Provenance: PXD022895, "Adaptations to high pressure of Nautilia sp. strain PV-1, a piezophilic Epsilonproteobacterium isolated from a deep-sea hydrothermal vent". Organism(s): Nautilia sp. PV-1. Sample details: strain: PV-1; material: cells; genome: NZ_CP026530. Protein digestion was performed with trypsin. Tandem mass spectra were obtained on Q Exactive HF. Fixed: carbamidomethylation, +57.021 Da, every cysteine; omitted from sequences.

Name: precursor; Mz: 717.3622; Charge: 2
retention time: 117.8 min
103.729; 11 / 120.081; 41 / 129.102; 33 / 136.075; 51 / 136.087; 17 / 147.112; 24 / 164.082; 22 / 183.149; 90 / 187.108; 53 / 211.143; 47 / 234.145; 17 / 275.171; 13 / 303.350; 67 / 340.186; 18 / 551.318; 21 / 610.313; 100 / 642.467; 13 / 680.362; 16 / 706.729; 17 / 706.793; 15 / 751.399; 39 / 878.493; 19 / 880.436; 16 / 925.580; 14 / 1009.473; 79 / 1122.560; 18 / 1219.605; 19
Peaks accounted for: 147.112 = y1 +K, 234.145 = y2 +S, 551.318 = y5 +FGI, 680.362 = y6 +E, 751.399 = y7 +A, 880.436 = y8 +E, 1009.473 = y9 +E, 1122.560 = y10 +L, 1219.605 = y11 +P, 610.313 = y11++, 129.102 = y1-H2O, 187.108 = a2, 183.149 = int(PL-CO), 211.143 = int(PL), 340.186 = int(PLE), 120.081 = immonium F
Sequences that fit:
- DVPLEEAEFGISK, 99%
Molecular formula: C64H100N14O23
Calculated monoisotopic mass: 1432.7086 Da
Cleavages seen: 9 of 12
Protein match: Dihydroorotase (NAMH_0849, B9L9E4)
Neutral mass: 1432.710 Da